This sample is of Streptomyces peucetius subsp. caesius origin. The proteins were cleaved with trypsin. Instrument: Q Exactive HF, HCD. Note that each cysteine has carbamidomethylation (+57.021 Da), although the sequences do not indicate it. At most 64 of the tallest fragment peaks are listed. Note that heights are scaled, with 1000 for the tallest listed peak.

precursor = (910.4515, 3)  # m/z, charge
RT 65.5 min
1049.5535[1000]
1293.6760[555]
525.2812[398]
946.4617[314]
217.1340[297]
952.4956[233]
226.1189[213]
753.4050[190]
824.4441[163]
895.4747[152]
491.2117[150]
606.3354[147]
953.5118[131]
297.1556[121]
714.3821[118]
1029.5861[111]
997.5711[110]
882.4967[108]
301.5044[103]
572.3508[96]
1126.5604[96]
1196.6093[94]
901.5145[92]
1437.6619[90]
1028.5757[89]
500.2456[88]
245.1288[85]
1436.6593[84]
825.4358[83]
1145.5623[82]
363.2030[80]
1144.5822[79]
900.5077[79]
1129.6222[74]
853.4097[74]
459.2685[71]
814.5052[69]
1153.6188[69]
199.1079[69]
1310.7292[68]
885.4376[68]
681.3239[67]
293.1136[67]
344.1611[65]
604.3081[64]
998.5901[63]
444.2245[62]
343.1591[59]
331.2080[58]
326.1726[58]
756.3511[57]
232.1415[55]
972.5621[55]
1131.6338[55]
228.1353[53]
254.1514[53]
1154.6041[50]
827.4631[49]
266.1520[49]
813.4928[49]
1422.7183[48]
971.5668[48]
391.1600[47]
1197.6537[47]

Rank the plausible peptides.
LGGDPSGPPPAPTYEPFPGAAFFQVGR (firm, 99%)

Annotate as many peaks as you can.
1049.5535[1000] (y10)
1293.6760[555] (y12)
525.2812[398] (y10++)
946.4617[314] (b11)
217.1340[297] (internal PF-CO)
952.4956[233] (y9)
226.1189[213] (internal PGA)
753.4050[190] (y6)
824.4441[163] (y7)
895.4747[152] (y8)
491.2117[150] (internal PTYE)
606.3354[147] (y5)
953.5118[131] (?)
297.1556[121] (internal PGAA)
714.3821[118] (?)
1029.5861[111] (?)
997.5711[110] (?)
882.4967[108] (?)
301.5044[103] (?)
572.3508[96] (?)
1126.5604[96] (b13-H2O)
1196.6093[94] (y11)
901.5145[92] (?)
1437.6619[90] (b15 isotope)
1028.5757[89] (?)
500.2456[88] (?)
245.1288[85] (internal PF)
1436.6593[84] (b15)
825.4358[83] (?)
1145.5623[82] (y22++)
363.2030[80] (internal PPPA)
1144.5822[79] (b13)
900.5077[79] (?)
1129.6222[74] (?)
853.4097[74] (?)
459.2685[71] (y4)
814.5052[69] (?)
1153.6188[69] (?)
199.1079[69] (internal PT)
1310.7292[68] (?)
885.4376[68] (?)
681.3239[67] (b8)
293.1136[67] (internal YE)
344.1611[65] (?)
604.3081[64] (?)
998.5901[63] (?)
444.2245[62] (internal PGAAF)
343.1591[59] (b4)
331.2080[58] (y3)
326.1726[58] (?)
756.3511[57] (?)
232.1415[55] (y2)
972.5621[55] (?)
1131.6338[55] (?)
228.1353[53] (b3)
254.1514[53] (?)
1154.6041[50] (?)
827.4631[49] (?)
266.1520[49] (internal PPA)
813.4928[49] (?)
1422.7183[48] (y13)
971.5668[48] (?)
391.1600[47] (?)
1197.6537[47] (?)

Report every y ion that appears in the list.
y2, y3, y4, y5, y6, y7, y8, y9, y10, y11, y12, y13 and y22.